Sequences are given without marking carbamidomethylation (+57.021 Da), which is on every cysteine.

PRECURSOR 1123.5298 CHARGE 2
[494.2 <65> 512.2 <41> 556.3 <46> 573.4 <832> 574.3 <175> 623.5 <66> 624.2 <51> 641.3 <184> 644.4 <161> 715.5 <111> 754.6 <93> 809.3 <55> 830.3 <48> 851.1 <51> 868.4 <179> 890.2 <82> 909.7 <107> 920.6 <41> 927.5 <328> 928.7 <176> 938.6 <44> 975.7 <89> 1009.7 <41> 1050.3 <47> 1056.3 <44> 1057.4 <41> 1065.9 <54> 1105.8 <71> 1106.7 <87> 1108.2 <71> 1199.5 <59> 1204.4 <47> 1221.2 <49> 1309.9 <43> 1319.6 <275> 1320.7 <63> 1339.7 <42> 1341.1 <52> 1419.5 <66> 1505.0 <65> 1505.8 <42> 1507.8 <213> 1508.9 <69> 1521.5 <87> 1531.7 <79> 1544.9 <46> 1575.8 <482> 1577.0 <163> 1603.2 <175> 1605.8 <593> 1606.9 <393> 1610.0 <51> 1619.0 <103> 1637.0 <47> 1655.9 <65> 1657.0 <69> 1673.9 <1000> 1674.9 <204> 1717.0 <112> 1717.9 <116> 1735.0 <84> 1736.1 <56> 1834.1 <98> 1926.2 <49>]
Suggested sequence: VVTLVEPAES(ph)VDPDAAPGSNAK [0.99]
Modifications: phosphorylation on S10
Chemical formula: C93H153N24O38P
Calculated monoisotopic mass: 2245.0515 Da
Mass error: -2.9 ppm
Backbone bonds with an ion: 9 of 21
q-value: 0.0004
Neutral mass: 2245.045 Da
Identified fragments:
| m/z | ion |
|---|---|
| 573.4 | y6 |
| 644.4 | y7 |
| 715.5 | y8 |
| 927.5 | y10 |
| 1605.8 | y16 |
| 1735.0 | y17 |
| 1834.1 | y18 |
| 641.3 | b6 |
| 938.6 | b9 |
| 1105.8 | b10 |
| 1319.6 | b12 |
| 1531.7 | b14 |
| 1673.9 | b16 |
| 556.3 | y6-NH3 |
| 1339.7 | y14-H3PO4 |
| 1507.8 | y16-H3PO4 |
| 754.6 | y16-H3PO4^2 |
| 1637.0 | y17-H3PO4 |
| 1717.0 | y17-H2O |
| 975.7 | y20-H3PO4^2 |
| 623.5 | b6-H2O |
| 920.6 | b9-H2O |
| 1106.7 | b11-H3PO4 |
| 1505.0 | b15-H3PO4 |
| 1575.8 | b16-H3PO4 |
| 1655.9 | b16-H2O |
| 574.3 | y6+i |
| 928.7 | y10+i |
| 1320.7 | b12+i |
| 1508.9 | y16-H3PO4+i |
| 1606.9 | y16+i |
| 1657.0 | b16-H2O+i |
| 1674.9 | b16+i |
| 1717.9 | y17-H2O+i |

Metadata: Experimental condition: organism: Chlamydomonas reinhardtii; material: cells; genotype: wild type; medium: photoautotrophic, nitrogen-deficient, air with 5% CO2. Cleavage enzyme: trypsin. The mass spectrometer was LTQ Orbitrap. Fragments were measured at unit resolution, so match them within 0.5 m/z.